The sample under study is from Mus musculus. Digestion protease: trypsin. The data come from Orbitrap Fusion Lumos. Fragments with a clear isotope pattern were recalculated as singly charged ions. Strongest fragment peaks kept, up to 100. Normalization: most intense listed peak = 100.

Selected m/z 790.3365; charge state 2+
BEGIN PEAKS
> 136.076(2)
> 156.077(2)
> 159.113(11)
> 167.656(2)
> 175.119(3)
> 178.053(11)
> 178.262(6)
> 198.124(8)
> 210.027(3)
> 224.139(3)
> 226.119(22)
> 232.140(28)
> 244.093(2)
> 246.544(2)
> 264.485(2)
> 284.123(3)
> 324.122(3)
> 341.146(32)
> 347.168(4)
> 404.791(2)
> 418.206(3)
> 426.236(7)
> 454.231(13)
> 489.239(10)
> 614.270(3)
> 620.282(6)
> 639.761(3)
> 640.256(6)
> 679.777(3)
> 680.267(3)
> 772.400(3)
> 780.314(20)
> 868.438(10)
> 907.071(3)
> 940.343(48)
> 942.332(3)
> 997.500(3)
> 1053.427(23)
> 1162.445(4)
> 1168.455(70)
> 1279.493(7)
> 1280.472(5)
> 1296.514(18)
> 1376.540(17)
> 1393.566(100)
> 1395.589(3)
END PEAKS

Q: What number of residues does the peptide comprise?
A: Its length is 14 residues.

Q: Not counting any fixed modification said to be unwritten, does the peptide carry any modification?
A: Yes, this peptide carries carbamidomethylation on C7 and carbamidomethylation on C8.

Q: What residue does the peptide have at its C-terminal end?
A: Arginine, i.e. R.

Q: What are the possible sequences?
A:
- SVPQDIC[Carbamidomethyl]C[Carbamidomethyl]MAADGR - 99%

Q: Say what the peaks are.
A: y12+ (1393.57) | y10+ (1168.46) | y8+ (940.34) | int PQD (341.15) | y2+ (232.14) | y9+ (1053.43) | int PQ (226.12) | y7+ (780.31) | y11+ (1296.51) | y12-NH3+ (1376.54) | int PQDI (454.23) | a2+ (159.11) | y5+ (489.24) | int PQ-CO (198.12) | y11-NH3+ (1279.49) | y6+ (620.28) | y3+ (347.17) | y11-H2O++ (639.76) | y4+ (418.21) | y1+ (175.12) | int QD (244.09)